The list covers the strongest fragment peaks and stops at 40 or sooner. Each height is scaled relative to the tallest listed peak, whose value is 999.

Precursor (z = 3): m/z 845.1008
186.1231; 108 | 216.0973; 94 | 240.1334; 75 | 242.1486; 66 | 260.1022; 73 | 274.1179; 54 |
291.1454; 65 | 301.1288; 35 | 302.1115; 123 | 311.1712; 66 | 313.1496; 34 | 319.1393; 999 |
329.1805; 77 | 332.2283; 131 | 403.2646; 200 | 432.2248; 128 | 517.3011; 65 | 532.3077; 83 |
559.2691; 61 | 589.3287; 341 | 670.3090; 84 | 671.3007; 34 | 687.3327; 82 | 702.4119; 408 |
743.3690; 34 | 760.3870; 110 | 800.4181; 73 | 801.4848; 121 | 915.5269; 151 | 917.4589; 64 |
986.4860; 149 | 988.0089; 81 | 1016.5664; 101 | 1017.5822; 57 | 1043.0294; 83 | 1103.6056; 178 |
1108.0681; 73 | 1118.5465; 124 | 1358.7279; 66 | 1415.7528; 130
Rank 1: NGFIQSLKDDPSQSTNVLGEAK(+57.02)K
Match confidence: weak, 60%
Competing matches: NGFIQSLKDDPSQSTNVLGEAKK(+57.02) (very weak, 15%)
Positional isomers that this scan does not fully resolve.
Neutral mass: 2532.281 Da
Explained peaks for the leading candidate:
* 319.1393 = b3
* 702.4119 = y6
* 589.3287 = y5
* 403.2646 = y3
* 1103.6056 = y10
* 915.5269 = y8
* 986.4860 = b9-NH3
* 332.2283 = y2
* 1415.7528 = y13
* 432.2248 = b4
* 1118.5465 = b10
* 302.1115 = b3-NH3
* 801.4848 = y7
* 760.3870 = b7
* 1016.5664 = y9
* 216.0973 = internal QS
* 532.3077 = y4
* 1043.0294 = y19-NH3++
* 329.1805 = internal IQS
* 1108.0681 = y20++
* 311.1712 = internal IQS-H2O
* 242.1486 = internal IQ
* 291.1454 = a3
* 301.1288 = b3-H2O
* 743.3690 = b7-NH3
* 313.1496 = internal PSQ

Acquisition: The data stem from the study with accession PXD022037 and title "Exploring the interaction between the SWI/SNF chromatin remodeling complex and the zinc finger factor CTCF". The sample was prepared from Homo sapiens. Conditions of this sample: strain: WiT49; material: cell lysate immunoprecipitate; genotype: CTCF overexpression; treatment: anti-CTCF immunoprecipitation; lysate pretreatment: none. Protein digestion was performed with trypsin. Measured on Q Exactive HF (HCD).